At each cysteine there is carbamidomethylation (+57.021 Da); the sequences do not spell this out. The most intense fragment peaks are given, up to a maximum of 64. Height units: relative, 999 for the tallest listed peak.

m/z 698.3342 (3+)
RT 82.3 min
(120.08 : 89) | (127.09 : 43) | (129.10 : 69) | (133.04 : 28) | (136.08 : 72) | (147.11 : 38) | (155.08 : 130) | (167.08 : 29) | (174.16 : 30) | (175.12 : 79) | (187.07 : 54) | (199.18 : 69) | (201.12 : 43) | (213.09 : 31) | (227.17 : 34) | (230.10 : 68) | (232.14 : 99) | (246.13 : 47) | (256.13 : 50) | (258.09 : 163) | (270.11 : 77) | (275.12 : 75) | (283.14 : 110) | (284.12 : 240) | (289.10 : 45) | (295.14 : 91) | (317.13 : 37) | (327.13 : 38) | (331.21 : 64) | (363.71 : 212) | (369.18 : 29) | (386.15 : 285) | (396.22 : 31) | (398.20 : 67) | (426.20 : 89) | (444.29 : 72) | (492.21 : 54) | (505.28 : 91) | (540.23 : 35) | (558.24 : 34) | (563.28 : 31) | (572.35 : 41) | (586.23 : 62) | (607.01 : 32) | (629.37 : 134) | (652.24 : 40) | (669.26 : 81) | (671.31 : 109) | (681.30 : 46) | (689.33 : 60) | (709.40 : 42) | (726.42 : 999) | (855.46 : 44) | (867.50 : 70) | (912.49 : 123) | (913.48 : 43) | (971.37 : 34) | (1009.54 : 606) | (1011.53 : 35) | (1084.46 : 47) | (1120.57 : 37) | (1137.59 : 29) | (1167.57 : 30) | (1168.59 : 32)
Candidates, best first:
1. GPDGVCIPCQPGEPGQLVGR | 99%
Theoretical neutral mass: 2091.9830 Da | Error: -1.1 ppm | Explained intensity: 78% | Cleavages seen: 16 of 19 | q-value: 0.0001 | Measured neutral mass: 2091.981 Da
Matched peaks:
(120.08 : 89) [unknown] | (127.09 : 43) [a2] | (129.10 : 69) [unknown] | (133.04 : 28) [imm. C(cam)] | (136.08 : 72) [unknown] | (147.11 : 38) [unknown] | (155.08 : 130) [b2] | (167.08 : 29) [unknown] | (174.16 : 30) [unknown] | (175.12 : 79) [y1] | (187.07 : 54) [internal GE] | (199.18 : 69) [unknown] | (201.12 : 43) [unknown] | (213.09 : 31) [internal PD] | (227.17 : 34) [unknown] | (230.10 : 68) [internal PC-CO] | (232.14 : 99) [y2] | (246.13 : 47) [unknown] | (256.13 : 50) [unknown] | (258.09 : 163) [internal PC] | (270.11 : 77) [b3] | (275.12 : 75) [unknown] | (283.14 : 110) [internal QPG] | (284.12 : 240) [internal PGE] | (289.10 : 45) [internal CQ] | (295.14 : 91) [unknown] | (317.13 : 37) [internal GVC] | (327.13 : 38) [b4] | (331.21 : 64) [y3] | (363.71 : 212) [y7++] | (369.18 : 29) [internal PDGV] | (386.15 : 285) [internal PCQ] | (396.22 : 31) [internal PGQL] | (398.20 : 67) [a5] | (426.20 : 89) [b5] | (444.29 : 72) [y4] | (492.21 : 54) [unknown] | (505.28 : 91) [y10++] | (540.23 : 35) [internal PCQPG] | (558.24 : 34) [unknown] | (563.28 : 31) [unknown] | (572.35 : 41) [y5] | (586.23 : 62) [b6] | (607.01 : 32) [unknown] | (629.37 : 134) [y6] | (652.24 : 40) [unknown] | (669.26 : 81) [internal PCQPGE] | (671.31 : 109) [unknown] | (681.30 : 46) [b7-H2O] | (689.33 : 60) [y13-NH3++] | (709.40 : 42) [y7-NH3] | (726.42 : 999) [y7] | (855.46 : 44) [y8] | (867.50 : 70) [unknown] | (912.49 : 123) [y9] | (913.48 : 43) [unknown] | (971.37 : 34) [unknown] | (1009.54 : 606) [y10] | (1011.53 : 35) [unknown] | (1084.46 : 47) [b10] | (1120.57 : 37) [y11-NH3] | (1137.59 : 29) [y11] | (1167.57 : 30) [unknown] | (1168.59 : 32) [unknown]

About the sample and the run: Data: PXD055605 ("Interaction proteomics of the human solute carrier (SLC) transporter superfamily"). In terms of species, the sample is from Homo sapiens. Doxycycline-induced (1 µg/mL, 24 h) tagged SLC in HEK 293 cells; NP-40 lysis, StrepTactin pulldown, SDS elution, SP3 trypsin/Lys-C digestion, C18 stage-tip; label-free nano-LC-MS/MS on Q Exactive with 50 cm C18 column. Conditions of this sample: strain: HEK 293 Jump In T-REx; material: cells; genotype: overexpression of strep-HA-tagged SLC15A3; treatment: doxycycline induction; dose: 1 µg/mL doxycycline; time: 24 h induction; medium: high-glucose DMEM with 10% FBS; extract: StrepTactin affinity purification. The peptides come from proteins digested with trypsin. The peptide ions were fragmented by HCD; the mass spectrometer was Q Exactive.